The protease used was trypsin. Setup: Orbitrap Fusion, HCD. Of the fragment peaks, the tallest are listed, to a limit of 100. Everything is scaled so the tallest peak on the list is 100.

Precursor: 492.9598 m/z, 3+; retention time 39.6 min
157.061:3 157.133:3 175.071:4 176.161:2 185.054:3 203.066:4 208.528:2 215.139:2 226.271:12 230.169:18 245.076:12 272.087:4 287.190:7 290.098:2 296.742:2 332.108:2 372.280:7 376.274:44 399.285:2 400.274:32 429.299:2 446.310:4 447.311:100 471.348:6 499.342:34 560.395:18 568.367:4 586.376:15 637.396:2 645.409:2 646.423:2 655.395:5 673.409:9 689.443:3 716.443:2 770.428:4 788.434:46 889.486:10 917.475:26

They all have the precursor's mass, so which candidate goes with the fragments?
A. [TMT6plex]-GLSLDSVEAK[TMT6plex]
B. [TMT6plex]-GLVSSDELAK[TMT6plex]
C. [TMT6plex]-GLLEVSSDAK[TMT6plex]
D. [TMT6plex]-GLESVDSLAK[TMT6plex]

Chosen: B ([TMT6plex]-GLVSSDELAK[TMT6plex]).

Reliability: almost certain, 99%
Ions assigned: 447.311 -> y2, 788.434 -> b6, 376.274 -> y1, 499.342 -> b3, 400.274 -> b2, 917.475 -> b7, 560.395 -> y3, 230.169 -> intact tag, 586.376 -> b4, 245.076 -> internal DE, 889.486 -> a7, 673.409 -> b5, 372.280 -> a2, 287.190 -> b1, 471.348 -> a3, 655.395 -> b5-H2O, 568.367 -> b4-H2O, 272.087 -> internal SSD-H2O, 203.066 -> internal SD, 770.428 -> b6-H2O, 175.071 -> internal SS, 157.061 -> internal SS-H2O, 185.054 -> internal SD-H2O, 689.443 -> y4, 332.108 -> internal SDE, 290.098 -> internal SSD, 645.409 -> a5, 429.299 -> y2-H2O